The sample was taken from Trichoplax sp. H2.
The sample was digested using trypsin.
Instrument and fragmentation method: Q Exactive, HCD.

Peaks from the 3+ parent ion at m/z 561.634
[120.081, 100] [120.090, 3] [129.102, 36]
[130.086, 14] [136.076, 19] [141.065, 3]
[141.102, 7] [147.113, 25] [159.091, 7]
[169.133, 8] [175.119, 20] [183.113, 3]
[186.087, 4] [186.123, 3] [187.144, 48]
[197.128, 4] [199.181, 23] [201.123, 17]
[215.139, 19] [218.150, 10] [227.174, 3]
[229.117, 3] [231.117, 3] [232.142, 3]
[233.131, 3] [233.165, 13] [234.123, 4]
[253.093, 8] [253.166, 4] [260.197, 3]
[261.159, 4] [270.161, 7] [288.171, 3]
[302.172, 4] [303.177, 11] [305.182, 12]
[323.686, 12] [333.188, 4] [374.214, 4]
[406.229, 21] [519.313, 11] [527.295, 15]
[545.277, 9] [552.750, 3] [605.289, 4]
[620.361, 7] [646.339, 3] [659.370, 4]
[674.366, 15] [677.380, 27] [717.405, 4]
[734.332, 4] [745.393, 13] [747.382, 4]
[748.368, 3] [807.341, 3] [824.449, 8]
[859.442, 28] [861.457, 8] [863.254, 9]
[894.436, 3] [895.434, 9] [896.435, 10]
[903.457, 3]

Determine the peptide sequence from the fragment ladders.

The 3+ precursor ion, m/z 561.634, has neutral mass 1681.880 Da.

y-ion series, C-terminus onward, starting at 19.018 (water plus a proton):
y1 147.113: +128.095 = K
y2 218.150: +71.037 = A
y3 305.182: +87.032 = S
y4 406.229: +101.047 = T
y5 519.313: +113.084 = L/I
y6 620.361: +101.048 = T
y7 677.380: +57.019 = G
y8 824.449: +147.069 = F
From the end of the y ladder to the whole peptide (MH+): 858.44 = an open gap

b-ion series, N-terminus onward, starting at 1.007 (a proton):
b 527.295: +526.288 = an open gap
b 674.366: +147.071 = F
b 745.393: +71.027 = A
b 859.442: +114.049 = N

Putting the steps together: [526.288 Da]FANFGTLTSAK. This is not a full sequence. L = Leu or Ile.

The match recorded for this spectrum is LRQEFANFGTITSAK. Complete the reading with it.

526.288 Da is LRQE, whose residues add up to 526.286.
Total: 1681.879 Da calculated, 1681.880 Da from the precursor.

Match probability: 99%
Peak assignments: Imm-F (120.081) | y1-18 (129.102) | y1-17 (130.086) | y1 (147.113) | AN internal (186.087) | TI-28 internal (187.144) | TI-18 internal (197.128) | y2-17 (201.123) | TI internal (215.139) | y2 (218.150) | b2-17 (253.166) | y6-17^2 (302.172) | y3 (305.182) | y4 (406.229) | y5 (519.313) | b4 (527.295) | y6 (620.361) | y7-18 (659.370) | b5 (674.366) | y7 (677.380) | a6 (717.405) | b6 (745.393) | y8 (824.449) | b7 (859.442)